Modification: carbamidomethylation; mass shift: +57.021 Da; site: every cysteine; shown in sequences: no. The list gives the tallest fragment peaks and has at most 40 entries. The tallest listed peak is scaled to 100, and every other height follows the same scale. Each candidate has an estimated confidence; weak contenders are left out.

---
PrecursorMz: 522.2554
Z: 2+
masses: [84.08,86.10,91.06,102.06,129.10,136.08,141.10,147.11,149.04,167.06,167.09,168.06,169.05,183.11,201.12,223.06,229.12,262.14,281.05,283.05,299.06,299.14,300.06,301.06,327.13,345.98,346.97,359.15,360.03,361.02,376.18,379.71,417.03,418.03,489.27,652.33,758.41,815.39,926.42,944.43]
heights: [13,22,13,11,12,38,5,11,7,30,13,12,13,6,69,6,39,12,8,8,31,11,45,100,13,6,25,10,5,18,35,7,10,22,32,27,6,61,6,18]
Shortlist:
#1 VEYYINDK [99%]
Modifications: none
Molecular formula: C48H70N10O16
Mass error: -0.8 ppm
Protein: Peptidase M1 membrane alanine aminopeptidase domain-containing protein (SAMN05444388_102437, A0A1M5J9L9)
Precursor neutral mass: 1042.496 Da
Residues the ladder does not order: none
Fragment matches: a2 (201.12) | y6 (815.39) | b2 (229.12) | immonium Y (136.08) | y3 (376.18) | y4 (489.27) | y5 (652.33) | immonium L/I (86.10) | y7 (944.43) | internal-YY (327.13) | immonium K-17 (84.08) | y1-18 (129.10) | y2 (262.14) | immonium E (102.06) | internal-YY-28 (299.14) | y1 (147.11) | y3-17 (359.15) | y7-18 (926.42)

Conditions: Sample species: Flavobacterium johnsoniae. Cells cross-linked with DSSO, lysed in DDM, anti-GFP agarose pull-down, short SDS-PAGE stacking, in-gel trypsin digest; nanoLC C18 50 cm, Q Exactive Plus, data-dependent top-10 HCD, label-free quantification. Conditions of this sample: strain: CJ1827 (streptomycin-resistant derivative of ATCC 17061); material: cell lysate; medium: Casitone Yeast Extract (CYE); extract: anti-GFP co-immunoprecipitation after DSSO cross-linking. The protease here was trypsin. Instrument = Q Exactive Plus. The software merged each recognised isotope cluster into one peak at charge 1.